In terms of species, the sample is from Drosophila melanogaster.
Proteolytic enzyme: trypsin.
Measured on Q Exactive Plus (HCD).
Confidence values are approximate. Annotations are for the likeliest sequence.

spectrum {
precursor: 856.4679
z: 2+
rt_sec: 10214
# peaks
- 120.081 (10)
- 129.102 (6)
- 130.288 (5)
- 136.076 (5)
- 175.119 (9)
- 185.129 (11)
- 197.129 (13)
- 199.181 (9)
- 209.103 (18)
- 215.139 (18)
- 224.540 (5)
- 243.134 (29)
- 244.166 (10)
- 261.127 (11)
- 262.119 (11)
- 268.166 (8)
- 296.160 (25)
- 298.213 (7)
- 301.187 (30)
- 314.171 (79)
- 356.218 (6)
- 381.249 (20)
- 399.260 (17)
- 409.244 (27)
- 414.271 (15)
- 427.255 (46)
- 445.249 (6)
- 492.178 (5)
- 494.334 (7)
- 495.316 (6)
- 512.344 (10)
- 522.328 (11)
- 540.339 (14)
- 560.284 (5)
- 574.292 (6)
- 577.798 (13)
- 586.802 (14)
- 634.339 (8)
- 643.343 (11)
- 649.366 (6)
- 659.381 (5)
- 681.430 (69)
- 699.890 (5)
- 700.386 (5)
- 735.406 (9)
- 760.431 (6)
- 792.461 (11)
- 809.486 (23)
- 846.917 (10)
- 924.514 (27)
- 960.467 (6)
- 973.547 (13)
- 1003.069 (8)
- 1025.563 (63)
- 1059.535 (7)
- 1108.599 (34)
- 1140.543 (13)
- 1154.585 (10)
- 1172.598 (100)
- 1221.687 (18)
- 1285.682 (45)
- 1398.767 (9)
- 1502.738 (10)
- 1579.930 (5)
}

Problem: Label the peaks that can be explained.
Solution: 129.102 -> y1-H2O; 185.129 -> int(LA); 215.139 -> a2; 243.134 -> b2; 244.166 -> y2; 261.127 -> int(IM(+15.99)); 268.166 -> int(PGL); 296.160 -> b3-H2O; 298.213 -> int(LAL); 301.187 -> y3; 314.171 -> b3; 381.249 -> int(PGLL); 399.260 -> a4; 409.244 -> b4-H2O; 414.271 -> y4; 427.255 -> b4; 445.249 -> int(ALIM(+15.99)); 492.178 -> int(M(+15.99)TDQ); 512.344 -> a5; 522.328 -> b5-H2O; 540.339 -> b5; 577.798 -> y11-H2O++; 586.802 -> y11++; 634.339 -> y12-H2O++; 643.343 -> y12++; 681.430 -> y7; 699.890 -> y13++; 700.386 -> y13++ iso1; 735.406 -> y14++; 792.461 -> y8-NH3; 809.486 -> y8; 924.514 -> y9; 1025.563 -> y10; 1108.599 -> y11-CH4SO; 1154.585 -> y11-H2O; 1172.598 -> y11; 1221.687 -> y12-CH4SO; 1285.682 -> y12; 1398.767 -> y13

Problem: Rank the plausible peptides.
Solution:
- ELALIM(+15.99)TDQPGLLGPK - 99%

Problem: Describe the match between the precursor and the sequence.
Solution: The expected m/z is 856.4686, making the error -0.8 ppm.

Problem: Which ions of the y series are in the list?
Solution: y2, y3, y4, y7, y8, y9, y10, y11, y12, y13 and y14.

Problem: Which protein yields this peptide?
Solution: Membrane-associated protein Hem (Hem, P55162), residues 347 to 362.